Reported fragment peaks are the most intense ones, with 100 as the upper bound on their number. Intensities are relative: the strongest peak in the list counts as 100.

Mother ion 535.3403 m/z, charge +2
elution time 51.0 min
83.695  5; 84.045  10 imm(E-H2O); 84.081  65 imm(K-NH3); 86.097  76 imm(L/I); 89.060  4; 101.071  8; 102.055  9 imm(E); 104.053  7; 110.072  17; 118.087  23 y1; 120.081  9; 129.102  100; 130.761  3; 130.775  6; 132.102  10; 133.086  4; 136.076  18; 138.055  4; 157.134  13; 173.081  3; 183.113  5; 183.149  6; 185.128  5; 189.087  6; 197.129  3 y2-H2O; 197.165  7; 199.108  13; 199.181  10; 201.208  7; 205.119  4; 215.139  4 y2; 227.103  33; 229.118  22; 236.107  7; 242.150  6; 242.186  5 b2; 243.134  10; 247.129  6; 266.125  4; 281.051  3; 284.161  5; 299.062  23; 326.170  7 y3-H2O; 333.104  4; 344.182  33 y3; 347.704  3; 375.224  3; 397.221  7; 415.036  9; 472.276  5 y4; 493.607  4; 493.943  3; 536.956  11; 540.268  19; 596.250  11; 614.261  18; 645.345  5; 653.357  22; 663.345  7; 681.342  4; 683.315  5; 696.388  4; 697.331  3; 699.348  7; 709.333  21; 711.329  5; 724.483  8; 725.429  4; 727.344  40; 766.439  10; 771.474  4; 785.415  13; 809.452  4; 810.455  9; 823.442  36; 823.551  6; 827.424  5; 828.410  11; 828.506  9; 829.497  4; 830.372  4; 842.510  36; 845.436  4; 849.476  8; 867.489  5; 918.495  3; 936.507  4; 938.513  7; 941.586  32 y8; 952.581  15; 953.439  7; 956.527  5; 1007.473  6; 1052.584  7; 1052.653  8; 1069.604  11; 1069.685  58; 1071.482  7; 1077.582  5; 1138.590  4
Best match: KIRSIKEPV [95%]
Modifications: none
Formula: C48H88N14O13
Theoretical neutral mass: 1068.6655 Da
Explained intensity: 23%
Source protein: Adhesion G protein-coupled receptor L4 (ADGRL4, Q9HBW9)
Protein positions: 132-140
Species: Homo sapiens
Measured neutral mass: 1068.666 Da
Residues the ladder does not order: R3-I5
Looks chimeric with: KVAGRVIVEV [z=2] - 247.129 = y2; 724.483 = b7; 771.474 = y7; 823.551 = b8; 842.510 = y8

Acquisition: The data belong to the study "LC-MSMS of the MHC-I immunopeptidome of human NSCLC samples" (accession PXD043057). Source species: Homo sapiens. Sample details: material: lung tumor tissue; clinical group: non-small cell lung carcinoma; extract: MHC class I immunoprecipitation (W6/32), eluted peptides. The peptides were measured without protease digestion. The measurements were made on orbitrap.